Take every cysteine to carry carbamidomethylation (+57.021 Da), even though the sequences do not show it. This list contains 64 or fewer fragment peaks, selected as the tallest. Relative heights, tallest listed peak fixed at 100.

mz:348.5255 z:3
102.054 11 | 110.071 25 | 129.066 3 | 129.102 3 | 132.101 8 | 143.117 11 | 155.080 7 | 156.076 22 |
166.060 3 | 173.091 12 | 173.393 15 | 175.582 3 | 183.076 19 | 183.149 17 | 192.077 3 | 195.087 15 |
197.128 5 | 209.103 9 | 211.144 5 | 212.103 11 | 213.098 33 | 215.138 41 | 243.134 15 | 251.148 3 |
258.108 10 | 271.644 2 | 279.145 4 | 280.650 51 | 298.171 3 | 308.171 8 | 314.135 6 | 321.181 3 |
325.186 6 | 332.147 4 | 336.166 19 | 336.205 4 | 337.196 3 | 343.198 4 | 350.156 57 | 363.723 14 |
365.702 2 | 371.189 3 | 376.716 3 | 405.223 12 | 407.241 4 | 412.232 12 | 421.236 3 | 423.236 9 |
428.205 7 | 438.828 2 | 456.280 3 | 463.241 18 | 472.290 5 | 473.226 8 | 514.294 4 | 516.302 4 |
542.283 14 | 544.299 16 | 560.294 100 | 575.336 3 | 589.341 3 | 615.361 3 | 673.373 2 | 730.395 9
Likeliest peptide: LEAGLPLHGH
Estimated confidence: secure, 99%
Calculated monoisotopic mass: 1042.5560 Da
Mass error: -1.3 ppm
Matched intensity: 64%
Organism: Ferrimicrobium acidiphilum
Specificity: one end was not made by the enzyme
Labelled peaks:
- 560.29: y5
- 350.16: y3
- 280.65: y5++
- 215.14: a2
- 213.10: y2
- 110.07: Imm-H
- 156.08: y1
- 463.24: y4
- 183.15: internal LP-CO
- 243.13: b2
- 195.09: y2-H2O
- 405.22: internal PLHG
- 102.05: Imm-E
- 258.11: internal EAG
- 730.40: y7
- 308.17: internal LHG
- 211.14: internal LP
- 332.15: y3-H2O
- 343.20: a4
- 371.19: b4
- 175.58: y3++
- 251.15: internal LH
- 129.07: internal AG
- 337.20: y6++
- 673.37: y6
- 365.70: y7++

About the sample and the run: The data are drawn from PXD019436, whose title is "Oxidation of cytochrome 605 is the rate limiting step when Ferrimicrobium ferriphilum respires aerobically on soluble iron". The analysed material came from Ferrimicrobium acidiphilum DSM 19497. Sample details: run type: fraction series; strain: DSM 19497; material: cells; fraction: basic reverse phase fraction 08. The peptides come from proteins digested with trypsin. Spectra were acquired by HCD fragmentation; the instrument was Orbitrap Fusion.